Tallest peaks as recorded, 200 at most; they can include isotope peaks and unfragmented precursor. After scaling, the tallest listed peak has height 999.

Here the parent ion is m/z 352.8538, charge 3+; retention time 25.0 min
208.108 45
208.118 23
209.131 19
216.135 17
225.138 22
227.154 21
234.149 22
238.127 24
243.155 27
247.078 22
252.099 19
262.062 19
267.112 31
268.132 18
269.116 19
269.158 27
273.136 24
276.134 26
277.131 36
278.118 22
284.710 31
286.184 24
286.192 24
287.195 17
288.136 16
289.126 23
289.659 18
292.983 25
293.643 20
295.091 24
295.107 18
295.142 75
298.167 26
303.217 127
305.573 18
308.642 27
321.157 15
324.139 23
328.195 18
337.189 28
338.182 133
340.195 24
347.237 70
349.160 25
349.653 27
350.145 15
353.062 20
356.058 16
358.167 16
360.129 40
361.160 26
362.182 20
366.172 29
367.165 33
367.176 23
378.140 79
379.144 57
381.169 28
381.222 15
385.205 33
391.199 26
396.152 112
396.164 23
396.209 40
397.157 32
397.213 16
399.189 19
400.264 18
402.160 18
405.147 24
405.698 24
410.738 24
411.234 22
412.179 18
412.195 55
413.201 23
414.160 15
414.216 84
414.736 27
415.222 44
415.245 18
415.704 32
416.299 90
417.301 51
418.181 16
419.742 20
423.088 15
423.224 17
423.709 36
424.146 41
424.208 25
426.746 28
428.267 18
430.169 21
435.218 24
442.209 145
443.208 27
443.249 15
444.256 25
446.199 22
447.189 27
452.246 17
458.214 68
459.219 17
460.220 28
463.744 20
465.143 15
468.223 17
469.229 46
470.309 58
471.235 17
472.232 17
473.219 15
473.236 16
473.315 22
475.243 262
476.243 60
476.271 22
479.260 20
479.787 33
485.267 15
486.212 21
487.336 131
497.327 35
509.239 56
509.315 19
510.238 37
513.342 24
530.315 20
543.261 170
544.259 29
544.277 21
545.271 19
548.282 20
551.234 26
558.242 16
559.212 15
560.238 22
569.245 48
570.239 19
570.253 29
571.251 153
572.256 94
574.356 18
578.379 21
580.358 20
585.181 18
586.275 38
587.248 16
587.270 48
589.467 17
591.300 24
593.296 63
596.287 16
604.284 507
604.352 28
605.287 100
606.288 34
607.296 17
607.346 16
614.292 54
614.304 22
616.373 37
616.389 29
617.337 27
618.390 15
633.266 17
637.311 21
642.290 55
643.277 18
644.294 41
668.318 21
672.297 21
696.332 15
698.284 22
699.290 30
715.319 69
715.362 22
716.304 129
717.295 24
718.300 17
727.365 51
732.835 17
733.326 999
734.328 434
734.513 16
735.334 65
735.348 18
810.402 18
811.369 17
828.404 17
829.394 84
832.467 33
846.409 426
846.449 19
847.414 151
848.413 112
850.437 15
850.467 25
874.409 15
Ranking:
* LPLEEHYR, 99%
Mass error: -0.4 ppm
Matched intensity: 46%
Bond coverage: 6 of 7
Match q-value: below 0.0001
Observed mass: 1055.540 Da
Cleavage: one end was not made by the enzyme
Peak labels: 238.127 = y3++, 293.643 = y4-H2O++, 321.157 = y2-NH3, 338.182 = y2, 367.165 = y5++, 378.140 = EEH-H2O internal, 396.152 = EEH internal, 397.157 = EEH internal M+1, 423.709 = y6++, 424.208 = y6++ M+1, 430.169 = EHY internal, 458.214 = y3-NH3, 459.219 = y3-NH3 M+1, 469.229 = PLEE internal, 472.232 = y7++, 475.243 = y3, 476.243 = y3 M+1, 509.239 = LEEH internal, 510.238 = LEEH internal M+1, 559.212 = EEHY internal, 586.275 = y4-H2O, 604.284 = y4, 605.287 = y4 M+1, 606.288 = PLEEH internal, 607.296 = PLEEH internal M+1, 715.319 = y5-H2O, 716.304 = y5-NH3, 733.326 = y5, 734.328 = y5 M+1, 735.334 = y5 M+2, 828.404 = y6-H2O, 846.409 = y6, 847.414 = y6 M+1, 848.413 = y6 M+2

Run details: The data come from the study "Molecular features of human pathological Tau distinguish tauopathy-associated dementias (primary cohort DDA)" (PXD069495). Sampled organism(s): Homo sapiens. Sample details: material: cerebral cortex; clinical group: chronic traumatic encephalopathy; extract: sarkosyl-insoluble fraction. Peptides were produced with trypsin as the protease. Analysis was carried out on timsTOF Pro.